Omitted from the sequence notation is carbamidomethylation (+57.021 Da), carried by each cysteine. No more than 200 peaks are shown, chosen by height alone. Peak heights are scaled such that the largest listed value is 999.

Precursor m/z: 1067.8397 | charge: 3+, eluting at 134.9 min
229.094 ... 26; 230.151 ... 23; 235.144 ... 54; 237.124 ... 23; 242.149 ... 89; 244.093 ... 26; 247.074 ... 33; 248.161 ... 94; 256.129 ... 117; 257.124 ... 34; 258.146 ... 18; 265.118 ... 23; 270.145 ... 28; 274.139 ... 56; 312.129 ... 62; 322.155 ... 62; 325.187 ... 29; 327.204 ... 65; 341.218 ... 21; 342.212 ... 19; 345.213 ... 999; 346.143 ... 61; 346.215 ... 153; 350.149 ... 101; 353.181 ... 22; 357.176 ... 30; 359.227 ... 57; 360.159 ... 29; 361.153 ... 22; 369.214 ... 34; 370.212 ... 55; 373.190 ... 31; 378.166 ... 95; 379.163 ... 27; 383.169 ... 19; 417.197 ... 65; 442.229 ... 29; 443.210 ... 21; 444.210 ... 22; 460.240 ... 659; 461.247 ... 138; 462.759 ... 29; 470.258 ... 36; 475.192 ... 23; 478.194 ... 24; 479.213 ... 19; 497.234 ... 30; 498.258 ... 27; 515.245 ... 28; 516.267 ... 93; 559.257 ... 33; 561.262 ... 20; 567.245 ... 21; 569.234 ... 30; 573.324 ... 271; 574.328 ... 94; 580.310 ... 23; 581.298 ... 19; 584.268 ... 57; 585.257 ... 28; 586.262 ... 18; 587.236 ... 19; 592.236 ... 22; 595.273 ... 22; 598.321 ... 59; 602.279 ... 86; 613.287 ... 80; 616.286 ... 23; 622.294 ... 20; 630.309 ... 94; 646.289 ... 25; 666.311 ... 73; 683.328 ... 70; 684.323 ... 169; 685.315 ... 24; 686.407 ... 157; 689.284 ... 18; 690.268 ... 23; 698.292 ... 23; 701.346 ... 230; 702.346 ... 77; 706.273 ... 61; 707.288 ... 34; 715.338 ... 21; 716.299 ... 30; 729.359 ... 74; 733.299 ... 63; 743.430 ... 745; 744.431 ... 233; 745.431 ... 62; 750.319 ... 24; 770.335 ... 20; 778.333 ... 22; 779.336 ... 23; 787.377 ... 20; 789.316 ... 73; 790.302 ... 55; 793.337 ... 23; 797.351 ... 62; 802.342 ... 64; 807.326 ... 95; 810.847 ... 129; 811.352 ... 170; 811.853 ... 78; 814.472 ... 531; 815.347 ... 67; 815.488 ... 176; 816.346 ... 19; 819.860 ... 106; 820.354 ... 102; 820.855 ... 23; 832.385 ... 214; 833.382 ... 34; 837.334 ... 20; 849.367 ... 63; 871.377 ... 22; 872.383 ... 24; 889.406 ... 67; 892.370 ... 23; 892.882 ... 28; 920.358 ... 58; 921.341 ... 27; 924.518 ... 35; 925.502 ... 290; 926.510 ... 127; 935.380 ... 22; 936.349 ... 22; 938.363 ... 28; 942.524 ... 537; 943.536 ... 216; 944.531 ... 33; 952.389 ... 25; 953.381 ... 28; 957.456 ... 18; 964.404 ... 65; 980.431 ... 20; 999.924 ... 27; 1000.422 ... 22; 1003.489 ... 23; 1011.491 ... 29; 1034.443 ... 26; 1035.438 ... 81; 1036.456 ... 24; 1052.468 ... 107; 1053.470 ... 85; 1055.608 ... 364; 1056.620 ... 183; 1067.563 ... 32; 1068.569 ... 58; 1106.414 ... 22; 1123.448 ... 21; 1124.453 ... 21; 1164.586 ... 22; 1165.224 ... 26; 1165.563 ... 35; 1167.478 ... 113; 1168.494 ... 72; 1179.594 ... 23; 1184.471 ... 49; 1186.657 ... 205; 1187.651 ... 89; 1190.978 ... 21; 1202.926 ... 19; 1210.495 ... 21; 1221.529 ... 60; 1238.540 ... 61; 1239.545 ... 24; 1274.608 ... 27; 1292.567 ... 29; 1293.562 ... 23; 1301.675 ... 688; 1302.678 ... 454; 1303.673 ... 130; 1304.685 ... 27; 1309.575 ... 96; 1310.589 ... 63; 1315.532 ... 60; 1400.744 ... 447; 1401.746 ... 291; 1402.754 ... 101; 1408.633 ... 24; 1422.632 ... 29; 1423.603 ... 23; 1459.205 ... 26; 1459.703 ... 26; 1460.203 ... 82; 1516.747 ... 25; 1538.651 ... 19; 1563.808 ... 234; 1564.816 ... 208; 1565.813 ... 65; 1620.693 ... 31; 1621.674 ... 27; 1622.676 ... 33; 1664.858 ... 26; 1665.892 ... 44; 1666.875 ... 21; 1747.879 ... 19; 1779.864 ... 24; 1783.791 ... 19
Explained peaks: 345.213 = y3+ | 743.430 = y7+ | 1301.675 = y12+ | 460.240 = y4+ | 942.524 = y9+ | 814.472 = y8+ | 1302.678 = y12+ isotope | 1400.744 = y13+ | 1055.608 = y10+ | 1401.746 = y13+ isotope | 925.502 = y9-NH3+ | 573.324 = y5+ | 1563.808 = y14+ | 744.431 = y7+ isotope | 701.346 = b7+ | 832.385 = b8+ | 1564.816 = y14+ isotope | 1186.657 = y11+ | 1056.620 = y10+ isotope | 684.323 = b7-NH3+ | 686.407 = y6+ | 346.215 = y3+ isotope | 461.247 = y4+ isotope | 1303.673 = y12+ 2nd isotope | 926.510 = y9-NH3+ isotope | 256.129 = b3-H2O+ | 1052.468 = b10+ | 1402.754 = y13+ 2nd isotope | 1309.575 = b13+ | 378.166 = int(YVD) | 248.161 = y2+ | 574.328 = y5+ isotope | 630.309 = b6+ | 516.267 = b5+ | 242.149 = int(IQ) | 1187.651 = y11+ isotope | 1053.470 = b10+ isotope | 1035.438 = b10-NH3+ | 613.287 = b6-NH3+ | 702.346 = b7+ isotope | 683.328 = b7-H2O+ | 889.406 = b9+ | 327.204 = y3-H2O+ | 417.197 = int(SSLE) | 1565.813 = y14+ 2nd isotope | 1310.589 = b13+ isotope | 745.431 = y7+ 2nd isotope | 1238.540 = b12+ | 346.143 = int(VDM) | 274.139 = b3+ | 924.518 = y9-H2O+ | 369.214 = b4-H2O+ | 257.124 = int(AAN) | 833.382 = b8+ isotope | 247.074 = int(DM) | 1622.676 = b16-NH3+ isotope | 373.190 = int(MIQ) | 1620.693 = b16-H2O+ | 357.176 = int(LEN) | 462.759 = y9-H2O++ | 360.159 = int(DMI) | 442.229 = y4-H2O+ | 379.163 = int(NTY) | 498.258 = b5-H2O+ | 1304.685 = y12+ 3rd isotope | 1621.674 = b16-NH3+ | 229.094 = int(NN) | 1664.858 = y15+ | 244.093 = int(EN) | 1239.545 = b12+ isotope | 872.383 = b9-NH3+ | 230.151 = y2-H2O+ | 1423.603 = b14+ | 265.118 = int(TY) | 237.124 = int(TY-CO) | 444.210 = int(SLEN) | 361.153 = int(NTY-H2O) | 443.210 = y4-NH3+ | 479.213 = int(TYVD)
Matches:
1. VSSLENAMGYDAANNTYVDMIQAGIIDPTK, 99%
Modified residues: none | Molecular formula: C137H217N35O49S2 | Theoretical neutral mass: 3200.5006 Da | Mass error: -1.0 ppm | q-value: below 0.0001 | Precursor neutral mass: 3200.497 Da | Residues whose order the peaks leave open: V1-S3, L4-E5, D11-A12, T29-K30

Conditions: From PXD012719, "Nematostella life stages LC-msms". The sample derives from Nematostella vectensis. The peptides result from digestion with trypsin. Measured on Q Exactive (HCD).